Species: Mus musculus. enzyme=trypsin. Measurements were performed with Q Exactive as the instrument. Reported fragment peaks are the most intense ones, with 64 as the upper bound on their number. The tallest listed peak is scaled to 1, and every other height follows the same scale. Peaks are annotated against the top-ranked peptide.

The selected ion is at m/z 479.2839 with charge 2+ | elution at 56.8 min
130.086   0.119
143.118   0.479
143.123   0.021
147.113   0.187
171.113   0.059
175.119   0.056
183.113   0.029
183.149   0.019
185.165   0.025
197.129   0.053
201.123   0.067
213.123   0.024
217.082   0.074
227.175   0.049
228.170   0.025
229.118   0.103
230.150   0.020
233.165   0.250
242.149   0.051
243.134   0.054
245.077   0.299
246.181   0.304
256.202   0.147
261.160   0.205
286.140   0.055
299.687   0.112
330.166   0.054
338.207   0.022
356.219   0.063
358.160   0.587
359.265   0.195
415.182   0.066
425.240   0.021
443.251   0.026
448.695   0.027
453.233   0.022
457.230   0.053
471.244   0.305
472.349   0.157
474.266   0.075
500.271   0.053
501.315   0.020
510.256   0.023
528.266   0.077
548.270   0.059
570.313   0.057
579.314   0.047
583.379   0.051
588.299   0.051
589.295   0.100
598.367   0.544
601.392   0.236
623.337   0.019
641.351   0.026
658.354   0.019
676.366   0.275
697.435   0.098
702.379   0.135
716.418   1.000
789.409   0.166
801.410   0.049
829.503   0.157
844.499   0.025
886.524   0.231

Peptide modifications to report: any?
The answer is no.

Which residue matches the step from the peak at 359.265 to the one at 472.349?
The residue mass of leucine or isoleucine (L/I) is 113.084, which matches the gap of 113.084.

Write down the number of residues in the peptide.
Length: 9 residues.

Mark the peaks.
* 147.11 = y1+ +K
* 246.18 = y2+ +V
* 359.27 = y3+ +I
* 472.35 = y4+ +I
* 601.39 = y5+ +E
* 716.42 = y6+ +D
* 829.50 = y7+ +L
* 886.52 = y8+ +G
* 242.15 = b3+ +AGL
* 130.09 = y1-NH3+
* 228.17 = y2-H2O+
* 583.38 = y5-H2O+
* 286.14 = int GLD
* 338.21 = int EII-H2O
* 356.22 = int EII
* 358.16 = int LDE
* 415.18 = int GLDE
* 471.24 = int LDEI

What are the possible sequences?
AGLDEIIVK
Confidence: 99%